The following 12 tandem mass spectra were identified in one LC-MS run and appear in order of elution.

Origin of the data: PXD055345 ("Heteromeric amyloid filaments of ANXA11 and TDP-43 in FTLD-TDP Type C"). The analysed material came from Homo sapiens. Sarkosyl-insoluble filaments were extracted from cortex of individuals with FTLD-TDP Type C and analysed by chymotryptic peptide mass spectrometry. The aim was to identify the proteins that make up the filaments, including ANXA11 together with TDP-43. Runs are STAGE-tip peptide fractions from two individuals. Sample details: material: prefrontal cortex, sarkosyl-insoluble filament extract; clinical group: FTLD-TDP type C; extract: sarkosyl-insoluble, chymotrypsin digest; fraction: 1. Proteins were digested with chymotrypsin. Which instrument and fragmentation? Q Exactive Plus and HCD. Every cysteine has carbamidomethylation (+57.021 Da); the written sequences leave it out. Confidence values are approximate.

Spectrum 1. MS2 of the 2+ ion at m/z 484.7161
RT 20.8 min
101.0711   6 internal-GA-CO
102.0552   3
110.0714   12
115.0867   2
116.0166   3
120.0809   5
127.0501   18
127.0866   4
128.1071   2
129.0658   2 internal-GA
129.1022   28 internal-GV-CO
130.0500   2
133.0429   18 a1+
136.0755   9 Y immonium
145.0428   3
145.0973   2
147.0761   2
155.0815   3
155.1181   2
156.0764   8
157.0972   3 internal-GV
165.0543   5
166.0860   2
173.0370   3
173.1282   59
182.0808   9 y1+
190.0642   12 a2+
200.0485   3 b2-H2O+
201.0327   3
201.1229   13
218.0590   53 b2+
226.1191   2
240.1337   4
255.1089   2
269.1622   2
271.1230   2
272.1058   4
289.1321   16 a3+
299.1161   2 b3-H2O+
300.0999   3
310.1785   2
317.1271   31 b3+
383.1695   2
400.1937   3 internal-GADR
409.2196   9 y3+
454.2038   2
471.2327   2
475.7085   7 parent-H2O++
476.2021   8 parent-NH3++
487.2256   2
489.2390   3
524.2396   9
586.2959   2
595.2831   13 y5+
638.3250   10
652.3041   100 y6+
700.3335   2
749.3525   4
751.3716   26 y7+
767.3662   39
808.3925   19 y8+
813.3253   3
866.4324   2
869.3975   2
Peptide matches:
1. CGVGADRAY: 99%

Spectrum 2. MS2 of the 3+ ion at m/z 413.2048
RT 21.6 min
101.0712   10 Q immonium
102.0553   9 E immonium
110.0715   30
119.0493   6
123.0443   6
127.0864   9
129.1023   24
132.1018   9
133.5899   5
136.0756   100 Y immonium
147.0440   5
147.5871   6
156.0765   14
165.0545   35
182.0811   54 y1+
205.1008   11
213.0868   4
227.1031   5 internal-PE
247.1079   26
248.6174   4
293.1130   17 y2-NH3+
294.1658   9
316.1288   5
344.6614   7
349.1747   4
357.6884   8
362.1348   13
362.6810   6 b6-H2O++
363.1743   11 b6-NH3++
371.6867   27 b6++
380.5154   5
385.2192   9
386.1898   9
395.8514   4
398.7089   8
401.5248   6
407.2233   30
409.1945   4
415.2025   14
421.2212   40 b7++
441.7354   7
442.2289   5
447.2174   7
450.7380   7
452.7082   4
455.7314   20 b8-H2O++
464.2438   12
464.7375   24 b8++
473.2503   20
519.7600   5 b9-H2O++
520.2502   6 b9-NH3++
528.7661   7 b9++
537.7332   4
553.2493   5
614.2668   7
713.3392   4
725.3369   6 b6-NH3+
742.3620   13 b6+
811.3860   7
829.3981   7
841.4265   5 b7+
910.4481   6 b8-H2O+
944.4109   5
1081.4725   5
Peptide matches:
1. KCRAPEVSQY: 90%

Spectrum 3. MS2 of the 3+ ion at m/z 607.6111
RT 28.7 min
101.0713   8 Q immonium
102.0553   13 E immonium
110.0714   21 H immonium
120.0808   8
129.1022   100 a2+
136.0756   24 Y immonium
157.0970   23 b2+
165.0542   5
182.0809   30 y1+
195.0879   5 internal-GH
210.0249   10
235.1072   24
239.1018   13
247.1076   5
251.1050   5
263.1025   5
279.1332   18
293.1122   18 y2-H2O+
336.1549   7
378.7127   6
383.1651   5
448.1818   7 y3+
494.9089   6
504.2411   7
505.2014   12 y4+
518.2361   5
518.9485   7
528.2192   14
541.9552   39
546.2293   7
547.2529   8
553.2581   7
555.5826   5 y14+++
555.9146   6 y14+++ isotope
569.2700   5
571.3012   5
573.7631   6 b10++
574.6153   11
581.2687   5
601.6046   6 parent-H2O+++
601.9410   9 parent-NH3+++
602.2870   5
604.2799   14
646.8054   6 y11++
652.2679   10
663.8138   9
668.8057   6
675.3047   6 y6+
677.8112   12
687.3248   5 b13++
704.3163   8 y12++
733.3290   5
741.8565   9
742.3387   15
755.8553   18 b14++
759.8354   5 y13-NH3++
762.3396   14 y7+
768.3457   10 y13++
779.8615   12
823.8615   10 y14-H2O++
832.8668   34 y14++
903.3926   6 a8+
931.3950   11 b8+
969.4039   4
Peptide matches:
1. GVEQDRMDKSAVGHEY: 99%

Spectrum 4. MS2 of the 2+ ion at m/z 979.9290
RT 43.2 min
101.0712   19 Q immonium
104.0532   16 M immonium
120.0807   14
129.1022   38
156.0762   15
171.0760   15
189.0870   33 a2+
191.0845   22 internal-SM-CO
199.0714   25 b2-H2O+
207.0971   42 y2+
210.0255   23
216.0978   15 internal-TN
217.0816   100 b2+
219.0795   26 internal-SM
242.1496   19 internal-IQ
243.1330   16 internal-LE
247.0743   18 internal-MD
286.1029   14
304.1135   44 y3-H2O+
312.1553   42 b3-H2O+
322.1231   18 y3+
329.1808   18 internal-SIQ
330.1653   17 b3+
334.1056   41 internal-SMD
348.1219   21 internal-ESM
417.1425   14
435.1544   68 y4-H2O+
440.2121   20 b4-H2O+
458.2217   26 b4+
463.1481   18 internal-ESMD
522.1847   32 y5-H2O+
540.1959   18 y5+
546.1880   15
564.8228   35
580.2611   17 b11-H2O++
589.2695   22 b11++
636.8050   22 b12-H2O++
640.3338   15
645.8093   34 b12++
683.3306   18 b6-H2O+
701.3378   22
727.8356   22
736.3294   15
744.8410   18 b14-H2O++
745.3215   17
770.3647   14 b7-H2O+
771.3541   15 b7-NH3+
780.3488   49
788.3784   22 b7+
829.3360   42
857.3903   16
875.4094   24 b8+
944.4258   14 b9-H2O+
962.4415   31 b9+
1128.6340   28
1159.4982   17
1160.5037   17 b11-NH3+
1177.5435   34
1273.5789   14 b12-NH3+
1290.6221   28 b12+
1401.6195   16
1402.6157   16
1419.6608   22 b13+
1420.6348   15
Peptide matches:
1. ESIQKDSSSTNLESMDTS: 99%

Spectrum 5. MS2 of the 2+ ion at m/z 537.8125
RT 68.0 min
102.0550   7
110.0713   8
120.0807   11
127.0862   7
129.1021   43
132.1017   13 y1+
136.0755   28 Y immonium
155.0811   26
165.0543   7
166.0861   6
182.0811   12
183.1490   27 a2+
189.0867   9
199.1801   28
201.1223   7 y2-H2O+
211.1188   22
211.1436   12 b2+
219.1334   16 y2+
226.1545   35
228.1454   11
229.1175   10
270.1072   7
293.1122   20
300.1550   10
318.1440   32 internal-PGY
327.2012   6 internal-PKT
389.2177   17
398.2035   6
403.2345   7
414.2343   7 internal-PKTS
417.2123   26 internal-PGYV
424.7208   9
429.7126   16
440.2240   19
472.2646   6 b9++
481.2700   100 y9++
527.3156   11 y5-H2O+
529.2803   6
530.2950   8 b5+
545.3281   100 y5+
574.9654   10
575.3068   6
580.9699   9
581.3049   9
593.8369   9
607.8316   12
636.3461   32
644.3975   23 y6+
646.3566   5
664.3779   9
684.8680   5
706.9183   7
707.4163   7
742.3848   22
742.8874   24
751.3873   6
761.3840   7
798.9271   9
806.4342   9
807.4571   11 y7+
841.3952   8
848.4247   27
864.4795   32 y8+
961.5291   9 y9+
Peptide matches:
1. LPGYVPKTSL: 99%

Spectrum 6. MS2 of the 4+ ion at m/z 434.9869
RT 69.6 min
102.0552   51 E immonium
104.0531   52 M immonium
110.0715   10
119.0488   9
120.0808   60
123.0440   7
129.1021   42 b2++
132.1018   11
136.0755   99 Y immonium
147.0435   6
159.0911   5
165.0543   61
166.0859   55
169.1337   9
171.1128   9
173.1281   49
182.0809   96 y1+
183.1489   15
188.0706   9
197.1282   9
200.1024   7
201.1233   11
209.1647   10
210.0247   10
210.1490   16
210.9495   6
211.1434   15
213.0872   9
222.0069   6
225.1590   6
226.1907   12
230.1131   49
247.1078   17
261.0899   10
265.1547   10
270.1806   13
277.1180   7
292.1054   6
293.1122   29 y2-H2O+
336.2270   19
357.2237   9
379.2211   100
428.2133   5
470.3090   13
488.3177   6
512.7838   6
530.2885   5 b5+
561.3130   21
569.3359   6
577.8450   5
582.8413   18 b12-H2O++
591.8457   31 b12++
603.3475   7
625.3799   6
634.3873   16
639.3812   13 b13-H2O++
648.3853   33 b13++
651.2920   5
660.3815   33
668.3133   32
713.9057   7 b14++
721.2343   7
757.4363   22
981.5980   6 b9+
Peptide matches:
1. KKSGEKPLLGGSLMEY: 90%

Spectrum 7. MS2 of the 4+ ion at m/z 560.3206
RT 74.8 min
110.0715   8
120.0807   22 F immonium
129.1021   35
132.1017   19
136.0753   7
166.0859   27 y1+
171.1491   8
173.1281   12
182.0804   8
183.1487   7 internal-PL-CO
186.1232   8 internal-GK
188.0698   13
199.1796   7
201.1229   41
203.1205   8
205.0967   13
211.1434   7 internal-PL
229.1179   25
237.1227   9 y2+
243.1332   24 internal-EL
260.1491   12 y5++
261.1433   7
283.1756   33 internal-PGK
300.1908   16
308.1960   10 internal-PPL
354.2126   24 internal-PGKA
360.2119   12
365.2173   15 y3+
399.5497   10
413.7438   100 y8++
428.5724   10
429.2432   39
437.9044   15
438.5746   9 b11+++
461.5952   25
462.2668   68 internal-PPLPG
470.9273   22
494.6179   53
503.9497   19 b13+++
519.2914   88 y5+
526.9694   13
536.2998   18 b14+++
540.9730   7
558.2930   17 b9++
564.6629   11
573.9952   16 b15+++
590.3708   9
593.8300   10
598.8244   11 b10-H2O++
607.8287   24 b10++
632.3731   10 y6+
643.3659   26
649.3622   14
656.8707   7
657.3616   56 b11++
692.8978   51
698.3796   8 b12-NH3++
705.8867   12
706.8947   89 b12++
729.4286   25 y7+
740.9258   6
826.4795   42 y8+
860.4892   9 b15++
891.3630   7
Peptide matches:
1. RSELERESKVVVPPLPGKAF: 99%

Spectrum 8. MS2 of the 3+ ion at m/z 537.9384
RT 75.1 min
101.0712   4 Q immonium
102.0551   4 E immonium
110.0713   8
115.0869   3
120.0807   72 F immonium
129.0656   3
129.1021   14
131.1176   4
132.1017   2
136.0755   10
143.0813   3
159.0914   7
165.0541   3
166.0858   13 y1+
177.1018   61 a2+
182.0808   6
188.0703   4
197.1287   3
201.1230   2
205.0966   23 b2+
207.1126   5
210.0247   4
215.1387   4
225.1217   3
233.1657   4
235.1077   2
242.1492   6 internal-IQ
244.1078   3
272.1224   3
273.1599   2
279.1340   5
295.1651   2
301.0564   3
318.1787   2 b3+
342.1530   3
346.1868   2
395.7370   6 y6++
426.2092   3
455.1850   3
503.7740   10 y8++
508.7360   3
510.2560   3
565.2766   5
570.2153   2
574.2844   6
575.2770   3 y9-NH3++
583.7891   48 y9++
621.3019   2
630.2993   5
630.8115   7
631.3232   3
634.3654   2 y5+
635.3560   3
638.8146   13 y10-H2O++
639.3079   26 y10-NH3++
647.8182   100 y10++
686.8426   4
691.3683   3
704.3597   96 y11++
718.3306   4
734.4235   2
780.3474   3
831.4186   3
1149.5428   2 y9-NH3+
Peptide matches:
1. GFIQCSERQARLF: 99%

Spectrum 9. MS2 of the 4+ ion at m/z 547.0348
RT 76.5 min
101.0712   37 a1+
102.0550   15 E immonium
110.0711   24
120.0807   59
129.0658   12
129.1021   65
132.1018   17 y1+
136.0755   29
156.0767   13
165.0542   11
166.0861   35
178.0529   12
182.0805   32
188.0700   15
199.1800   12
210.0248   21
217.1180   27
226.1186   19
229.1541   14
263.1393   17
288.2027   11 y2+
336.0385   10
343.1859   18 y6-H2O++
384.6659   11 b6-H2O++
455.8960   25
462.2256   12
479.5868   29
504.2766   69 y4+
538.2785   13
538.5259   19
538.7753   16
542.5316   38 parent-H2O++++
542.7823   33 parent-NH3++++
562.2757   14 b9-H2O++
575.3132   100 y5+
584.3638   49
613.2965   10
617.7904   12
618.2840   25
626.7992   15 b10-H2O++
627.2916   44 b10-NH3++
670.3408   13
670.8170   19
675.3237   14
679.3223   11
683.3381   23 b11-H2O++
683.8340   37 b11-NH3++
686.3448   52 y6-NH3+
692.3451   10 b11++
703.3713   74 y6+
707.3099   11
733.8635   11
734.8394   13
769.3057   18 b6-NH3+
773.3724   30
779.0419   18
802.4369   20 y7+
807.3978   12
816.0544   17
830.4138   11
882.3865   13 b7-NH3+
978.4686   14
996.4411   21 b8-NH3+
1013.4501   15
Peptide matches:
1. QQEREDLNKELVQASERL: 90%

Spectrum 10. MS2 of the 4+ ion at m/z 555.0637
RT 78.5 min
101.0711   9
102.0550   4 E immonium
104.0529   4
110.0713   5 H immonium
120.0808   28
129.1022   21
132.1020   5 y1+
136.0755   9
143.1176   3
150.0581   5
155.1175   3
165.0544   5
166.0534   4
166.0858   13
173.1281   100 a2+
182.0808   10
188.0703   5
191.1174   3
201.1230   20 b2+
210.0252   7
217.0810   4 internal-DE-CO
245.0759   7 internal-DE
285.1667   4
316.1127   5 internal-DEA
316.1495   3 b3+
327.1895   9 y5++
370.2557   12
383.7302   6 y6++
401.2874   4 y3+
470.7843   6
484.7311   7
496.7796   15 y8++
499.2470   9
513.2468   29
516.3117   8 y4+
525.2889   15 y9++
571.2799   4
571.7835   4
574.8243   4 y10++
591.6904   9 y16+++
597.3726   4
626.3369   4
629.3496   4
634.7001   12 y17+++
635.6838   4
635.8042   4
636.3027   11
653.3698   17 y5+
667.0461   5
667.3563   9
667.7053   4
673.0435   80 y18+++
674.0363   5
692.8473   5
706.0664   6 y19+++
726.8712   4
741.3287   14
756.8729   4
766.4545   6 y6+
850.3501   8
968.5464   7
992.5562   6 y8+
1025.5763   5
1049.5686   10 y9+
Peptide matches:
1. TVDEAVRKGLVGPELHDRLL: 99%

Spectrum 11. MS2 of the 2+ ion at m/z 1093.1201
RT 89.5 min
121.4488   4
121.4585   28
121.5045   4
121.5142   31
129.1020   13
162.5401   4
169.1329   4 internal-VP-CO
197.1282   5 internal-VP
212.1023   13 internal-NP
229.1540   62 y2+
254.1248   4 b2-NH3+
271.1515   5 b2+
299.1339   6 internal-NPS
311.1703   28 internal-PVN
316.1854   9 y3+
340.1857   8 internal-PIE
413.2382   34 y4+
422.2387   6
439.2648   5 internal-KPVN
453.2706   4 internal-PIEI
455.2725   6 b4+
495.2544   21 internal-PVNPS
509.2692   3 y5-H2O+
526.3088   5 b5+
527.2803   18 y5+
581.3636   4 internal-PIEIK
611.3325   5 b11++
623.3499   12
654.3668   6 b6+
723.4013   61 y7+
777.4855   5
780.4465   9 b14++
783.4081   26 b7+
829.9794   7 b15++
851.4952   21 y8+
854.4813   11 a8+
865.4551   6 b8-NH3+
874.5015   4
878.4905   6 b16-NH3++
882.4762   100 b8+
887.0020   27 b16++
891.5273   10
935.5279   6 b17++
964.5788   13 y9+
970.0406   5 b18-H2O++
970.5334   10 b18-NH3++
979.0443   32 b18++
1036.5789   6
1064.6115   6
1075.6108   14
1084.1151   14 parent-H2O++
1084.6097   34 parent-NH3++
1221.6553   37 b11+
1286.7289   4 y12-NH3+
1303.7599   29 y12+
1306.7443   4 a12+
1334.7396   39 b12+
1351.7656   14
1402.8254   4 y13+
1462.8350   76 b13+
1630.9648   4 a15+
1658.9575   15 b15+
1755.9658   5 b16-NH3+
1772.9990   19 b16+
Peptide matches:
1. NRIAAQEVPIEIKPVNPSPL: 99%

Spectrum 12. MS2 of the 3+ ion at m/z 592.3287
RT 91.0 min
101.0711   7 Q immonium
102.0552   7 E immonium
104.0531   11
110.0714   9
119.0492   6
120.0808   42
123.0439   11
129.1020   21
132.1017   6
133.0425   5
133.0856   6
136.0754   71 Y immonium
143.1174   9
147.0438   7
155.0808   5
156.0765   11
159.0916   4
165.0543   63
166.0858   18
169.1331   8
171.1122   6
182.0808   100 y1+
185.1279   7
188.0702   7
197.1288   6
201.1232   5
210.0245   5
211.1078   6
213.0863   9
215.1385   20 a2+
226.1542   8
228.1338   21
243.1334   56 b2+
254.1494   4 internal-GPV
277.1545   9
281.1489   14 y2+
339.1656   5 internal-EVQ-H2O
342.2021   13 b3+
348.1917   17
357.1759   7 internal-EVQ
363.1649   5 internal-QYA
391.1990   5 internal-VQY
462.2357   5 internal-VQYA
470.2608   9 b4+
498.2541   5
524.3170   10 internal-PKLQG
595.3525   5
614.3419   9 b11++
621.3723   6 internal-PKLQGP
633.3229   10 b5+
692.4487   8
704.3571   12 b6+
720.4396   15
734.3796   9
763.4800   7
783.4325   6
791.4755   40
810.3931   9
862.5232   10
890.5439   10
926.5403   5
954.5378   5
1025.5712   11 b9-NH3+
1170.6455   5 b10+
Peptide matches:
1. LEVQYAPKLQGPVAVY: 99%